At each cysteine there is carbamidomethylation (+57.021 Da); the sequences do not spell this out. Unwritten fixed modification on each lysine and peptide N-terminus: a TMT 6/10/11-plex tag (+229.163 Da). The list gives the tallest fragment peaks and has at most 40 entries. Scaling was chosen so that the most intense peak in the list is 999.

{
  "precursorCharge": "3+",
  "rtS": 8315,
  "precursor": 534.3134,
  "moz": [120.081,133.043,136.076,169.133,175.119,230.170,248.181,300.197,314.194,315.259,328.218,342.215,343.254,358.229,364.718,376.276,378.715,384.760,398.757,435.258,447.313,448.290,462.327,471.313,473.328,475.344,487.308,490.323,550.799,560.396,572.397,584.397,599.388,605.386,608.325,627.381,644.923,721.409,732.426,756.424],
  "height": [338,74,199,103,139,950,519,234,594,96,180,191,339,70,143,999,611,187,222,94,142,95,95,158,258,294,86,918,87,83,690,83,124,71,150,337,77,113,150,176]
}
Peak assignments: 376.276 -> y1 | 230.170 -> intact tag | 490.323 -> b2 | 572.397 -> y3 | 378.715 -> b4^2 | 314.194 -> b3^2 | 343.254 -> b1 | 120.081 -> F immonium | 627.381 -> b3 | 475.344 -> y2 | 756.424 -> b4 | 732.426 -> y4 | 599.388 -> a3 | 315.259 -> a1 | 462.327 -> a2 | 435.258 -> b5^2 | 133.043 -> C(cam) immonium
Candidates:
- LFHELCPVK - 99%
Chemical formula: C69[13C]8H123N15[15N]2O17S
Calculated monoisotopic mass: 1599.9213 Da
Precursor mass error: -1.8 ppm
Explained intensity: 66%
Residues whose order the peaks leave open: none

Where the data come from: The biological source of the sample is Homo sapiens. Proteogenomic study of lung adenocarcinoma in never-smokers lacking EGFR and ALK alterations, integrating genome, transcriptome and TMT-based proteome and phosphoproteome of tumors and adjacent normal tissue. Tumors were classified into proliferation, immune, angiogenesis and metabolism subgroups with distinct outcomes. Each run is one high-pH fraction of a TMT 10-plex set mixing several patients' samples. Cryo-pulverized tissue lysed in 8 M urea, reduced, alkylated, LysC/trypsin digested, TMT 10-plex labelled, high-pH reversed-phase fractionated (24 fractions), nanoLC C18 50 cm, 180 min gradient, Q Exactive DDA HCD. Sample details: material: lung tissue; clinical group: never-smoker lung adenocarcinoma without EGFR or ALK alteration; extract: tryptic peptides, high-pH reversed-phase fraction, global proteome; fraction: 20. Protease: trypsin. Mass spectrometer: Q Exactive. Fragmentation method: HCD.